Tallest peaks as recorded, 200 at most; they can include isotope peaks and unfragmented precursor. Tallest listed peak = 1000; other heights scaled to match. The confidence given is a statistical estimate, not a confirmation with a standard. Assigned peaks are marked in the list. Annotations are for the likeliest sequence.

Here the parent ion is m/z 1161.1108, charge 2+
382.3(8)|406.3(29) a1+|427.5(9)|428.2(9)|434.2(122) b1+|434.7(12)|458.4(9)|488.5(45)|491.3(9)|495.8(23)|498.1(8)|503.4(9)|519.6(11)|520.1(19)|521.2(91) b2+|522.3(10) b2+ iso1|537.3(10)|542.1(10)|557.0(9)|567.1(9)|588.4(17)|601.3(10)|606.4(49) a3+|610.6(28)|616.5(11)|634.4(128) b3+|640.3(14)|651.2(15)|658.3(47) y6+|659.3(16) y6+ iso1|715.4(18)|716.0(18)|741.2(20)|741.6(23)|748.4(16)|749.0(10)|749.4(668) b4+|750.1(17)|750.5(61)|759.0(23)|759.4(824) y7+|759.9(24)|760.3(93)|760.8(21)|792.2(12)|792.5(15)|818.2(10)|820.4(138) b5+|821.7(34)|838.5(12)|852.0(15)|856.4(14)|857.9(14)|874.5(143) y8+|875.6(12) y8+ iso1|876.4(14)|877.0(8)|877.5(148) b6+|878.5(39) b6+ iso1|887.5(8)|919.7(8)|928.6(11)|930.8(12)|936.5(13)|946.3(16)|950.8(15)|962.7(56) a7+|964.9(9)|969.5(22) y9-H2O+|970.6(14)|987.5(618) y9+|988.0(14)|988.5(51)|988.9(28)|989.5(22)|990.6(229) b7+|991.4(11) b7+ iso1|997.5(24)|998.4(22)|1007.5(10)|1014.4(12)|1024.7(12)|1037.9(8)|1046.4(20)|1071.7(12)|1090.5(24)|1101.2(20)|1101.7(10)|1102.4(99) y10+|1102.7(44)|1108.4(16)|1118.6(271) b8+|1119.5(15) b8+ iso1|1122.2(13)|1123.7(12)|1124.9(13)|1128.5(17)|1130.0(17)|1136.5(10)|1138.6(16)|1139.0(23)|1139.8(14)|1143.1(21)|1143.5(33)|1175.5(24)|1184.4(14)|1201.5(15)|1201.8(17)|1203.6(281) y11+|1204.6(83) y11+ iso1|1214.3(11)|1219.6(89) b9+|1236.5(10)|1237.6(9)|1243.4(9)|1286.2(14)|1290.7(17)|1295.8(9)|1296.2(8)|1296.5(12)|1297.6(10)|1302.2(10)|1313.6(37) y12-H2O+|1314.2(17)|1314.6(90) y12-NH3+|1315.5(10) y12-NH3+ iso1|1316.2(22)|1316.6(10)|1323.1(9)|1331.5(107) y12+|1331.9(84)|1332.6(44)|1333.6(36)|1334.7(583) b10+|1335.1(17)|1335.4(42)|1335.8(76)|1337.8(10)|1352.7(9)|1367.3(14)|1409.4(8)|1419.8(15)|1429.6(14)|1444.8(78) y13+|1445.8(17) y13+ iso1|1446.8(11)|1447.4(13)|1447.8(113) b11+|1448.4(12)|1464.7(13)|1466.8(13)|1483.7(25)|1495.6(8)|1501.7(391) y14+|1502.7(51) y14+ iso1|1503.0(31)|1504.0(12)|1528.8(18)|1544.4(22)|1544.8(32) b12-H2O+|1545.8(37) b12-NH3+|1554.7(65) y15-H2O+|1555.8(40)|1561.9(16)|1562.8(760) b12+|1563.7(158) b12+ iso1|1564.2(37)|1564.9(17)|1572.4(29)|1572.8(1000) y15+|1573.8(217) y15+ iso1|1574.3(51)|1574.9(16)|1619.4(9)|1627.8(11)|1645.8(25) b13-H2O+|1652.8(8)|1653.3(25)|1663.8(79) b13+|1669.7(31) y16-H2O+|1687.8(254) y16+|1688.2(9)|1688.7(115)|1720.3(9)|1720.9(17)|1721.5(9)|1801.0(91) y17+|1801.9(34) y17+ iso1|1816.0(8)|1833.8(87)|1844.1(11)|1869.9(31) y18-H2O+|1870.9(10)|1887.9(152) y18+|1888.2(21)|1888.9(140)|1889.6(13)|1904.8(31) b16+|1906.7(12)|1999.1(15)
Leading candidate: (+304.21)-ESIDAGLQTDIDTGLAIER (0.99)
PTMs: a TMTpro tag on the N-terminus | Formula: C92[13C]7H166N24[15N]2O37 | Precursor error: -0.5 ppm | Cleavages seen: 14 of 18 | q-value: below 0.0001 | Protein's organism: Streptomyces formicae | Order taken from the database: G14-A16, I17-R19

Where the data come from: Taxon: Streptomyces formicae. Sample details: material: whole-cell biomass; medium: SFM agar; time: 5 days growth. Proteolysis was carried out with trypsin. Instrument: Orbitrap Eclipse, CID. MS2 resolution: low (0.5 m/z tolerance).